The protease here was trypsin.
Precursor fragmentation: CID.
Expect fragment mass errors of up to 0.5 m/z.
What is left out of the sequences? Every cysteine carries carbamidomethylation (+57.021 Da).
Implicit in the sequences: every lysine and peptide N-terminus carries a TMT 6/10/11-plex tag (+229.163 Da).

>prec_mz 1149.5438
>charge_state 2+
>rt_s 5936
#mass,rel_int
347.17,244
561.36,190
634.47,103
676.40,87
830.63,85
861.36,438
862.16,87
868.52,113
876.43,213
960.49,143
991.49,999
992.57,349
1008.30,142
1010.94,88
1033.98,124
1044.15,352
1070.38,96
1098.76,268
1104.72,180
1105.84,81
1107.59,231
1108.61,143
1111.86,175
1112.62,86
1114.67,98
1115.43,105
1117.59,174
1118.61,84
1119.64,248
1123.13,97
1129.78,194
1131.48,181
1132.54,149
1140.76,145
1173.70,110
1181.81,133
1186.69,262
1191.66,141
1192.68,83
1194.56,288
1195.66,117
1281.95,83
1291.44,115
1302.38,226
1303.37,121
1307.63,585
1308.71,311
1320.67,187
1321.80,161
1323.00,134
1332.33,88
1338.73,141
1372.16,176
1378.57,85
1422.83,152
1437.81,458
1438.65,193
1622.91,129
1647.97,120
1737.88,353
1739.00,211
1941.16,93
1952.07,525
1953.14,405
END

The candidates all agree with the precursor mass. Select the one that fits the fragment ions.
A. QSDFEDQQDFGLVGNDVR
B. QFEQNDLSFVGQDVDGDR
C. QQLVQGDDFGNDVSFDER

The peptide is QFEQNDLSFVGQDVDGDR (B). In terms of matched b and y ions, the counts are 3 for A, 20 for B and 1 for C.

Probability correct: 0.99
Fragment annotation: 347.17 is y3, 561.36 is y5, 676.40 is y6, 861.36 is y8, 960.49 is y9, 1107.59 is y10, 1194.56 is y11, 1307.63 is y12, 1422.83 is y13, 634.47 is b3, 876.43 is b5, 991.49 is b6, 1104.72 is b7, 1191.66 is b8, 1338.73 is b9, 1437.81 is b10, 1622.91 is b12, 1737.88 is b13, 1952.07 is b15, 1173.70 is b8-H2O, 1320.67 is b9-H2O, 1140.76 is p-H2O^2, 992.57 is b6+i, 1105.84 is b7+i, 1108.61 is y10+i, 1192.68 is b8+i, 1195.66 is y11+i, 1308.71 is y12+i, 1321.80 is b9-H2O+i, 1438.65 is b10+i, 1739.00 is b13+i, 1953.14 is b15+i